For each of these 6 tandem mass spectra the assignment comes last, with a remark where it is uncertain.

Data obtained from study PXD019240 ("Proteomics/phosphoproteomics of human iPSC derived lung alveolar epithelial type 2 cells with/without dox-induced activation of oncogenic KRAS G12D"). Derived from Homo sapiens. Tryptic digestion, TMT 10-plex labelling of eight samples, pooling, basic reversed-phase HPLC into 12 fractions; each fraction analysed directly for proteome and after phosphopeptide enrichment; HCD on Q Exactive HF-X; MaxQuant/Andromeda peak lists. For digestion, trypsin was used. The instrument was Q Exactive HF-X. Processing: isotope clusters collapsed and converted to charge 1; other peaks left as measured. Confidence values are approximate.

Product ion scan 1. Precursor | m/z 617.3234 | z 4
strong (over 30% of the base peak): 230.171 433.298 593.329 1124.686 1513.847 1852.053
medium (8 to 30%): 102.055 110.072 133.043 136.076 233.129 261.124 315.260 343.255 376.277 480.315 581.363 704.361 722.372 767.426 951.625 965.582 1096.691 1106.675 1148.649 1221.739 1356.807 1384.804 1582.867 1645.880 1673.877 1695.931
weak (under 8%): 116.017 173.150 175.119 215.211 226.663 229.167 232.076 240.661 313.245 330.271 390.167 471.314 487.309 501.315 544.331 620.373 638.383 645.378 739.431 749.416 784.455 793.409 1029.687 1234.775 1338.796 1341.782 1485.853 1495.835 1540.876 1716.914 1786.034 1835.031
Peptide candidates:
1) (+229.16)-IHTGEK(+229.16)PYEC(+57.02)AEC(+57.02)GK(+229.16): very strong
Calculated mass: 2465.2652 Da
Annotated peaks:
E immonium	102.055
H immonium	110.072
C(cam) immonium	133.043
Y immonium	136.076
intact tag	230.171
internal C(+57.02)A	232.076
internal PY-CO	233.129
b2++	240.661
internal PY	261.124
a1+	315.260
b1+	343.255
y1+	376.277
internal PYE	390.167
y2+	433.298
b2+	480.315
internal EK(+229.16)	487.309
internal GEK(+229.16)	544.331
b3+	581.363
y3+	593.329
b4-H2O+	620.373
b4+	638.383
internal TGEK(+229.16)	645.378
y4-H2O+	704.361
y4+	722.372
a5+	739.431
b5-H2O+	749.416
b5+	767.426
y5+	793.409
a6+	1096.691
b6-H2O+	1106.675
b6+	1124.686
b7+	1221.739
a8+	1356.807
b8+	1384.804
a9+	1485.853
b9-H2O+	1495.835
b9+	1513.847
a10+	1645.880
b10+	1673.877

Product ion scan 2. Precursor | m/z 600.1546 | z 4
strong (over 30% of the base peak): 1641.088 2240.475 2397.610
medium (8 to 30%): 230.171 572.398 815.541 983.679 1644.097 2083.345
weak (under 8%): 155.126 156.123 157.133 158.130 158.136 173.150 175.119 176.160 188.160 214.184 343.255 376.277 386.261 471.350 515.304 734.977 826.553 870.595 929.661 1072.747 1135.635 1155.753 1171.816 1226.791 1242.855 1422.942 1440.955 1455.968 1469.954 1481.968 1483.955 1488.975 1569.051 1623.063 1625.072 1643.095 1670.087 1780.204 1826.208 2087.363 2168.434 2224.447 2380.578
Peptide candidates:
1) (+229.16)-K(+229.16)K(+229.16)QVAPEK(+229.16)PVK(+229.16): strong
Calculated mass: 2396.5857 Da
Annotated peaks:
intact tag	230.171
y1+	376.277
y3+	572.398
b7++	734.977
y4+	929.661
b3+	1072.747
y6+	1155.753
b4+	1171.816
y7+	1226.791
b5+	1242.855
b8+	1826.208
precursor+	2397.610

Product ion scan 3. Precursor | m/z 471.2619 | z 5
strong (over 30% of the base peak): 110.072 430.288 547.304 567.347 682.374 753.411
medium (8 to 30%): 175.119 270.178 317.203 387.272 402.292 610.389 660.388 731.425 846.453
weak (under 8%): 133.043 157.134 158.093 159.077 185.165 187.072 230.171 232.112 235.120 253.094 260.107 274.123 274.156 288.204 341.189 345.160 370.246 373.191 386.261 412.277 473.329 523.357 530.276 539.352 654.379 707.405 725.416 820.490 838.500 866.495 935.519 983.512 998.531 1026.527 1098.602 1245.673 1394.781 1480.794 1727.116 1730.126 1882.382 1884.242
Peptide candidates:
1) (+229.16)-LVIEEAERSIHDALC(+57.02)VIR: strong
Calculated mass: 2351.2834 Da
Annotated peaks:
H immonium	110.072
C(cam) immonium	133.043
y1-NH3+	158.093
y1+	175.119
intact tag	230.171
y4++	274.156
y2+	288.204
internal ALC(+57.02)	345.160
y3-NH3+	370.246
internal LC(+57.02)V	373.191
y3+	387.272
y4-NH3+	530.276
y4+	547.304
y5+	660.388
y6+	731.425
y7+	846.453
y8+	983.512

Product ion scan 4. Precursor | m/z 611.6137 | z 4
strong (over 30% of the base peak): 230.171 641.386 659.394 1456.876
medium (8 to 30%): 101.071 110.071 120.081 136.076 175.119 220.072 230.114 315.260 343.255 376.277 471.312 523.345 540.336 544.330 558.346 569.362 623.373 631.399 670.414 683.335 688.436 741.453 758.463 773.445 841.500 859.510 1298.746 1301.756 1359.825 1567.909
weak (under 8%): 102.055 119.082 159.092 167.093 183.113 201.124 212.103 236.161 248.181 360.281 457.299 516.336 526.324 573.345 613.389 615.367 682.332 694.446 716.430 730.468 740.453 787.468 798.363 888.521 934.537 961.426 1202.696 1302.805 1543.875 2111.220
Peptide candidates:
1) (+229.16)-IQSTVTQPGGK(+229.16)FAFFK(+229.16): very strong
Calculated mass: 2442.4244 Da
Annotated peaks:
Q immonium	101.071
F immonium	120.081
internal TV-H2O	183.113
internal TV	201.124
internal PGG	212.103
internal TQ	230.114
intact tag	230.171
a1+	315.260
b1+	343.255
y1+	376.277
b2+	471.312
y2+	523.345
b3-H2O+	540.336
b3+	558.346
internal PGGK(+229.16)	569.362
a4+	631.399
b4-H2O+	641.386
b4+	659.394
y3+	670.414
internal PGGK(+229.16)F	716.430
a5+	730.468
b5-H2O+	740.453
y4+	741.453
b5+	758.463
internal PGGK(+229.16)FA	787.468
b6-H2O+	841.500
b6+	859.510
y5+	888.521
y7+	1302.805
y8+	1359.825
y9+	1456.876
y10-NH3+	1567.909

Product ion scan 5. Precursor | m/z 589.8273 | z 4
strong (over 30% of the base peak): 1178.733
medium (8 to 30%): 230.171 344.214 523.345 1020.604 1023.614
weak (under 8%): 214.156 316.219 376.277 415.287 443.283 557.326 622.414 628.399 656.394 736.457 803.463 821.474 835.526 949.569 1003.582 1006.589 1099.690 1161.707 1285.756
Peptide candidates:
1) (+229.16)-LK(+229.16)TSPNEGLSGNPADLER: weak
Annotated peaks:
intact tag	230.171
b6+	1099.690
b8+	1285.756

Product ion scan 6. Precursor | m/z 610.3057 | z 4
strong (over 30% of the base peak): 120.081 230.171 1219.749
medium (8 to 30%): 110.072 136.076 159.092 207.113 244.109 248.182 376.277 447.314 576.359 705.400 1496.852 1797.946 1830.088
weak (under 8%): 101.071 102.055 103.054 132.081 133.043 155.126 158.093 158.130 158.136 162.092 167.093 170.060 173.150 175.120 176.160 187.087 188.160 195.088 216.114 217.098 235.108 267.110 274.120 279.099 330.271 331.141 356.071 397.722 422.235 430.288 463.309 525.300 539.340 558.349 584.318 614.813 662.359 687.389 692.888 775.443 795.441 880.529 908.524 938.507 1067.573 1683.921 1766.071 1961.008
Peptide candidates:
1) (+229.16)-FSGWYDADLSPAGHEEAK(+229.16): strong
Calculated mass: 2437.1956 Da
Annotated peaks:
E immonium	102.055
H immonium	110.072
F immonium	120.081
Y immonium	136.076
W immonium	159.092
intact tag	230.171
internal SGW	331.141
y1+	376.277
y2-NH3+	430.288
y2+	447.314
y3-H2O+	558.349
y3+	576.359
y4-H2O+	687.389
y4+	705.400
y8+	1067.573